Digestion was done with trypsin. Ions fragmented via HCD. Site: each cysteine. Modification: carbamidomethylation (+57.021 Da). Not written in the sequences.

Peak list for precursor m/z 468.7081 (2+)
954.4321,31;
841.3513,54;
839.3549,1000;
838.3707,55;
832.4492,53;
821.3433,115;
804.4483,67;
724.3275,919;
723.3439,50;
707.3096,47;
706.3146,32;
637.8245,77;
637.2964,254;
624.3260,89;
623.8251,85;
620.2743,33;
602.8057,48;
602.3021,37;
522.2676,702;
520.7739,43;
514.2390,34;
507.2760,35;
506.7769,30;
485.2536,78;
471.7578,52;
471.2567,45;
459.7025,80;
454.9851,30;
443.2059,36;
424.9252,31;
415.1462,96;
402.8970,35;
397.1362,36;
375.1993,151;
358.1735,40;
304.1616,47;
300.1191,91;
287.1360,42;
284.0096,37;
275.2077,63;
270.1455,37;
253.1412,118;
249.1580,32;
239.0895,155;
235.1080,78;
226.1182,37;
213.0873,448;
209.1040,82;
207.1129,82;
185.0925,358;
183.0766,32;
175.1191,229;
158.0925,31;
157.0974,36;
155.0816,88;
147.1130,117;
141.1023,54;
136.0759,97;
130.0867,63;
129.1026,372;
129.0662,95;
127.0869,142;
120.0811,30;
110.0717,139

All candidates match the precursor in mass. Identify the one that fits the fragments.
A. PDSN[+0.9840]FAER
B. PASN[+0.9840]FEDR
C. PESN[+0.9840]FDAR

Answer: A
The b and y ion matches total 10 for A, 2 for B and 2 for C.

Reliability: very high
Annotated peaks: 120.0811 = F immonium, 158.0925 = y1-NH3, 175.1191 = y1, 185.0925 = a2, 213.0873 = b2, 287.1360 = y2-NH3, 300.1191 = b3, 304.1616 = y2, 358.1735 = y3-NH3, 375.1993 = y3, 397.1362 = b4-H2O, 415.1462 = b4, 459.7025 = prec-H2O 2+, 522.2676 = y4, 620.2743 = y5-NH3, 637.2964 = y5, 706.3146 = y6-H2O, 724.3275 = y6, 821.3433 = y7-H2O, 839.3549 = y7